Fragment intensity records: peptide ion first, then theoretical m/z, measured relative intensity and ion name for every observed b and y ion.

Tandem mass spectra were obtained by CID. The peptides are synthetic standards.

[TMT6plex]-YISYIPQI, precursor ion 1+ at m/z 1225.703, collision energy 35
393.234;20 [b1]
506.318;30 [b2]
593.350;60 [b3]
756.413;330 [b4]
869.497;1000 [b5]
1094.608;50 [b7]

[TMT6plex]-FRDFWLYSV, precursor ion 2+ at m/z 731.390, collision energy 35
368.182;40 [y3]
377.239;20 [b1]
398.221;30 [b4++]
481.266;20 [y4]
491.261;200 [b5++]
533.340;240 [b2]
543.274;10 [y8++]
547.803;500 [b6++]
629.335;1000 [b7++]
648.367;630 [b3]
667.345;20 [y5]
672.851;900 [b8++]
795.435;50 [b4]
814.413;60 [y6]
981.514;150 [b5]
1085.542;20 [y8]
1094.599;400 [b6]
1257.662;170 [b7]
1344.694;10 [b8]

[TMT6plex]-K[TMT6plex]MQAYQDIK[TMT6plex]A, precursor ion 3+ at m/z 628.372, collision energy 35
280.702;30 [y3++]
294.218;30 [b1++]
359.738;40 [b2++]
423.767;350 [b3++]
447.313;150 [y2]
459.286;260 [b4++]
483.777;10 [y6++]
519.295;20 [y7++]
540.817;300 [b5++]
560.397;450 [y3]
583.324;50 [y8++]
587.428;60 [b1]
604.847;570 [b6++]
662.360;1000 [b7++]
675.424;210 [y4]
718.469;100 [b2]
803.482;100 [y5]
846.527;30 [b3]
917.564;30 [b4]
966.546;90 [y6]
1037.583;50 [y7]
1080.628;30 [b5]
1165.641;10 [y8]
1208.686;20 [b6]
1296.682;20 [y9]
1323.713;20 [b7]
1436.797;10 [b8]

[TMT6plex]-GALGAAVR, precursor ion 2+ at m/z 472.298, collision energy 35
175.119;410 [y1]
274.187;20 [y2]
287.192;60 [b1]
329.206;10 [y7++]
345.224;60 [y3]
358.229;200 [b2]
416.262;60 [y4]
528.334;140 [b4]
586.367;120 [y6]
599.371;440 [b5]
657.404;70 [y7]
670.409;1000 [b6]
769.477;540 [b7]

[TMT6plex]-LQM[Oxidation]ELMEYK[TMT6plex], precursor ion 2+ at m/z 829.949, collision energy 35
343.254;51 [b1]
376.276;51 [y1]
471.313;51 [b2]
539.339;102 [y2]
618.348;51 [b3]
668.382;51 [y3]
747.391;34 [b4]
799.422;1000 [y4]
860.475;17 [b5]
912.506;51 [y5]
991.515;17 [b6]
1041.549;34 [y6]
1120.558;51 [b7]
1283.621;17 [b8]

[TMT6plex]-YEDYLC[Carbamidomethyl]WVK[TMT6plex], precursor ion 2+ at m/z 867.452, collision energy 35
376.276;430 [y1]
393.234;70 [b1]
475.344;140 [y2]
522.276;190 [b2]
606.818;40 [y7++]
637.303;1000 [b3]
661.423;200 [y3]
800.366;290 [b4]
821.454;580 [y4]
913.450;200 [b5]
934.538;210 [y5]
1073.481;160 [b6]
1097.602;780 [y6]
1212.628;190 [y7]
1259.560;150 [b7]
1341.671;100 [y8]
1358.629;230 [b8]

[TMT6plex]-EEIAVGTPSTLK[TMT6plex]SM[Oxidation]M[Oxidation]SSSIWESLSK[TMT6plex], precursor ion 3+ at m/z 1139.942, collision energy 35
488.255;250 [b2]
601.339;250 [b3]
663.424;250 [y4]
672.377;750 [b4]
771.445;750 [b5]
828.466;250 [b6]
842.998;500 [b12++]
929.514;500 [b7]
978.546;500 [y6]
1033.549;250 [b15++]
1046.047;250 [y14++]
1077.065;500 [b16++]
1091.630;1000 [y7]
1102.589;250 [y15++]
1113.599;500 [b9]
1120.581;500 [b17++]
1220.639;250 [b19++]
1245.155;250 [y18++]
1295.679;250 [y19++]
1313.679;250 [b20++]
1324.190;500 [y20++]
1373.724;500 [y21++]
1378.200;500 [b21++]
1409.243;250 [y22++]
1465.785;500 [y23++]

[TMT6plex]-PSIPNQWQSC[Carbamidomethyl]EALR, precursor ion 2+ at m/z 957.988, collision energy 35
359.240;53 [y3]
414.255;368 [b2]
488.283;13 [y4]
527.339;500 [b3]
624.392;13 [b4]
648.313;26 [y5]
735.345;92 [y6]
738.435;53 [b5]
863.404;92 [y7]
866.493;92 [b6]
1049.483;92 [y8]
1052.573;53 [b7]
1177.542;39 [y9]
1180.631;79 [b8]
1267.663;26 [b9]
1291.585;26 [y10]
1388.638;1000 [y11]
1501.722;53 [y12]
1556.736;53 [b11]
1588.754;39 [y13]
1627.774;26 [b12]
1740.858;53 [b13]

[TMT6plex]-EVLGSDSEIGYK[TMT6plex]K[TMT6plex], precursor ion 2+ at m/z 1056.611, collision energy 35
359.213;230 [b1]
376.276;80 [y1]
458.281;250 [b2]
571.365;250 [b3]
598.376;10 [y6++]
628.387;110 [b4]
641.892;420 [y7++]
699.406;20 [y8++]
715.419;80 [b5]
733.534;260 [y2]
742.922;30 [y9++]
771.432;80 [y10++]
827.974;130 [y11++]
830.446;1000 [b6]
868.977;160 [b12++]
877.509;320 [y12++]
896.597;130 [y3]
917.478;140 [b7]
953.618;610 [y4]
1046.520;150 [b8]
1066.703;250 [y5]
1159.604;240 [b9]
1195.745;70 [y6]
1216.626;80 [b10]
1282.777;990 [y7]
1379.689;110 [b11]
1397.804;120 [y8]
1484.836;90 [y9]
1541.858;330 [y10]
1654.942;150 [y11]
1736.947;80 [b12]
1754.010;100 [y12]

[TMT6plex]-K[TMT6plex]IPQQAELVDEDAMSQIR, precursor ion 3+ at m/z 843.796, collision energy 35
288.203;63 [y2]
294.218;53 [b1++]
350.760;74 [b2++]
399.286;21 [b3++]
416.262;21 [y3]
463.315;179 [b4++]
503.294;53 [y4]
527.345;168 [b5++]
562.863;221 [b6++]
582.272;21 [y10++]
587.428;211 [b1]
627.385;1000 [b7++]
634.334;105 [y5]
638.814;63 [y11++]
683.927;853 [b8++]
700.512;232 [b2]
703.335;42 [y12++]
705.371;421 [y6]
733.461;453 [b9++]
738.854;32 [y13++]
790.974;695 [b10++]
797.565;63 [b3]
802.883;105 [y14++]
820.398;200 [y7]
855.496;84 [b11++]
913.009;484 [b12++]
915.439;53 [y16++]
925.624;53 [b4]
948.528;126 [b13++]
949.441;421 [y8]
971.981;42 [y17++]
1014.048;105 [b14++]
1053.682;63 [b5]
1057.564;53 [b15++]
1064.468;453 [y9]
1121.593;32 [b16++]
1124.719;63 [b6]
1163.536;284 [y10]
1178.135;221 [b17++]
1253.762;63 [b7]
1276.620;137 [y11]
1366.846;32 [b8]
1405.663;63 [y12]
1465.914;32 [b9]
1476.700;74 [y13]
1604.758;32 [y14]
1829.870;21 [y16]